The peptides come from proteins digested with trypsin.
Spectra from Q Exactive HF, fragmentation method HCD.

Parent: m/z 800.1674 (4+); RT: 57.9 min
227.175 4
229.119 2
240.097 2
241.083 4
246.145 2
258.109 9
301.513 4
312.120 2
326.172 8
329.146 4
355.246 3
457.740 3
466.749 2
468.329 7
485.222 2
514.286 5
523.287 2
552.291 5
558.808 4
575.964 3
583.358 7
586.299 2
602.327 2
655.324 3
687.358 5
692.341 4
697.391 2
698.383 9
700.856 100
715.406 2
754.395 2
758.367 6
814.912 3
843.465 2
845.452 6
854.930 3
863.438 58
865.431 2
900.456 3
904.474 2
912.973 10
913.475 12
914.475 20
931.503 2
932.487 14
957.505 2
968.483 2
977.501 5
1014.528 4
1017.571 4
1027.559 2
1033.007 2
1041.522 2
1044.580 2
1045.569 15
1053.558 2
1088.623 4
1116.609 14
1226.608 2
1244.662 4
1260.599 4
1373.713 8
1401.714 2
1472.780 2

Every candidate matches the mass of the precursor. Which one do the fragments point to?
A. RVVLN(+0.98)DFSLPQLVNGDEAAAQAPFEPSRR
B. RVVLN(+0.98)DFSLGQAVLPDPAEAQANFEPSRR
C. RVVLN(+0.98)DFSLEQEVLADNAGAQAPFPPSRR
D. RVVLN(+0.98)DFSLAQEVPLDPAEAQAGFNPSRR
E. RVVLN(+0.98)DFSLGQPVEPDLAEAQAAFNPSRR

Choice D, RVVLN(+0.98)DFSLAQEVPLDPAEAQAGFNPSRR. Compare the matched b and y ions: 10 for A, 11 for B, 10 for C, 26 for D and 10 for E.

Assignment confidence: 99%
Peak annotations:
229.119  internal LN(+0.98)
240.097  internal QE-H2O
258.109  internal QE
326.172  internal EVP
329.146  internal AQE
355.246  b3
457.740  b8-H2O^2
466.749  b8^2
468.329  b4
514.286  b9-H2O^2
523.287  b9^2
552.291  y10^2
558.808  b10^2
575.964  y16^3
583.358  b5
687.358  b12^2
692.341  y13-NH3^2
698.383  b6
700.856  y13^2
758.367  y14^2
814.912  y15^2
845.452  b7
854.930  y16-NH3^2
863.438  y16^2
904.474  y8
912.973  y17^2
913.475  y17^2 isotope
914.475  b8-H2O
932.487  b8
968.483  y18-H2O^2
977.501  y18^2
1014.528  y28^3
1017.571  a9
1027.559  b9-H2O
1033.007  y19-NH3^2
1041.522  y19^2
1045.569  b9
1116.609  b10
1244.662  b11
1373.713  b12
1472.780  b13